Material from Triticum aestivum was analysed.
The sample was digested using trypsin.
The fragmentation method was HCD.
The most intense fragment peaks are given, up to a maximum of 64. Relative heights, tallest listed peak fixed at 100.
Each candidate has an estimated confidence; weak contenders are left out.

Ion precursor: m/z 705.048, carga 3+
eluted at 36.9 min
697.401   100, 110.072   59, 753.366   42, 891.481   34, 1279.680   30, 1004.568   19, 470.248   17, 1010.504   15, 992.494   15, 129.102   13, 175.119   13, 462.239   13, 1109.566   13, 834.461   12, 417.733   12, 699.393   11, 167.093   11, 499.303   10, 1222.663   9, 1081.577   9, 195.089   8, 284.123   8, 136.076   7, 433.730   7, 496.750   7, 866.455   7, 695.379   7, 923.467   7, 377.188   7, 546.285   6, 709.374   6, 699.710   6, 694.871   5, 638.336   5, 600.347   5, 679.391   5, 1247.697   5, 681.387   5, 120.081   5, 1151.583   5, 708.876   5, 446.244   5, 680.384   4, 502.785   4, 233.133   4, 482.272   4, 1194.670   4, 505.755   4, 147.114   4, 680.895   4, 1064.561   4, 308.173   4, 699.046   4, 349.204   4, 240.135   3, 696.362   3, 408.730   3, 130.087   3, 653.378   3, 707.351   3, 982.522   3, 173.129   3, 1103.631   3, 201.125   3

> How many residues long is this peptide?
Length: 22 residues.

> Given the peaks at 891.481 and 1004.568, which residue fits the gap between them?
Spacing 113.087 -> leucine or isoleucine (L/I), residue mass 113.084.

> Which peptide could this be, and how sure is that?
RGGAGAPADLGSVLGHPTPNLR, probability 0.99

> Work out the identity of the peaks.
{"imm(H)": 110.072, "internal-GH-CO": 167.093, "y(1)": 175.119, "internal-GH": 195.089, "internal-APA": 240.135, "internal-PAD": 284.123, "internal-LGH": 308.173, "y(6)++": 349.204, "b(9)++": 377.188, "y(7)-H2O++": 408.730, "y(7)++": 417.733, "b(10)++": 433.730, "y(8)++": 446.244, "b(11)++": 462.239, "b(6)": 470.248, "y(4)-NH3": 482.272, "b(12)-H2O++": 496.750, "y(4)": 499.303, "y(9)++": 502.785, "b(12)++": 505.755, "b(13)-H2O++": 546.285, "y(5)": 600.347, "b(8)": 638.336, "y(6)-H2O": 679.391, "y(13)++": 680.895, "y(6)": 697.401, "parent-H2O+++": 699.046, "b(16)++": 708.876, "b(16)++ isotope": 709.374, "b(9)": 753.366, "y(7)": 834.461, "b(10)": 866.455, "y(8)": 891.481, "b(11)": 923.467, "b(12)-H2O": 992.494, "y(9)": 1004.568, "b(12)": 1010.504, "a(13)": 1081.577, "y(10)": 1103.631, "b(13)": 1109.566, "a(14)": 1194.670, "b(14)": 1222.663, "y(12)": 1247.697, "b(15)": 1279.680}